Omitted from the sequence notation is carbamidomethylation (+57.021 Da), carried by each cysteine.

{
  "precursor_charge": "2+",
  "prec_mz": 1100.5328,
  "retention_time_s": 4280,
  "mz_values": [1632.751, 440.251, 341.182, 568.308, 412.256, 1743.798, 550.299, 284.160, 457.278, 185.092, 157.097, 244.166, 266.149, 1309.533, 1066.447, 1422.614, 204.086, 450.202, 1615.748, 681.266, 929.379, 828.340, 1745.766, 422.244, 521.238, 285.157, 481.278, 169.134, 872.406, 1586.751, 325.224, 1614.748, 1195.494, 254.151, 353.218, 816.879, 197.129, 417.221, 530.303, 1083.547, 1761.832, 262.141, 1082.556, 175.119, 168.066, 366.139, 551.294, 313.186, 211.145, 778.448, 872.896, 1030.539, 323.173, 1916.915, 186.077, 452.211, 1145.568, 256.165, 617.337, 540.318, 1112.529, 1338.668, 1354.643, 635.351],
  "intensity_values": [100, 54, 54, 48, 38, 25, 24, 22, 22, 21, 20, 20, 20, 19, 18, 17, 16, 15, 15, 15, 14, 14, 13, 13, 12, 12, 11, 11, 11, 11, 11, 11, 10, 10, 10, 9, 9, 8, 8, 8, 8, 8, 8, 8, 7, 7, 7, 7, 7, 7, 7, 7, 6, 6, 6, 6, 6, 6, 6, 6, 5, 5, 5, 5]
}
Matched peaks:
mz,ion
262.141,y2
450.202,y4
521.238,y5
681.266,y6
828.340,y7
929.379,y8
1066.447,y9
1195.494,y10
1309.533,y11
1422.614,y12
1632.751,y14
816.879,y14²⁺
1916.915,y17
185.092,b2
284.160,b3
341.182,b4
440.251,b5
568.308,b6
778.448,b8
1614.748,y14-H2O
1743.798,y15-NH3
872.406,y15-NH3²⁺
266.149,b3-H2O
323.173,b4-H2O
422.244,b5-H2O
550.299,b6-H2O
157.097,a2
256.165,a3
313.186,a4
412.256,a5
540.318,a6
169.134,int(PV-CO)
197.129,int(PV)
211.145,int(PI)
254.151,int(PVG)
285.157,int(GVQ)
353.218,int(PVGV)
481.278,int(PVGVQ)
1615.748,y14-H2O+i
Top hit: SPVGVQPILNEHTFCAGMS[+27.9949]K
Confidence in the match: probable
Lower-ranked matches: n/a
Precursor error: +2.6 ppm; Cleavages seen: 15 of 19; Source protein: Haptoglobin (HP, P00738); Residues: 326-345

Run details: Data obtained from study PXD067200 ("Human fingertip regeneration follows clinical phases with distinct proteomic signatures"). The sample was prepared from Homo sapiens. Sample details: material: wound fluid; clinical group: fingertip amputation wound; treatment: silicone finger cap. Proteins were digested with trypsin. Source instrument: Q Exactive HF.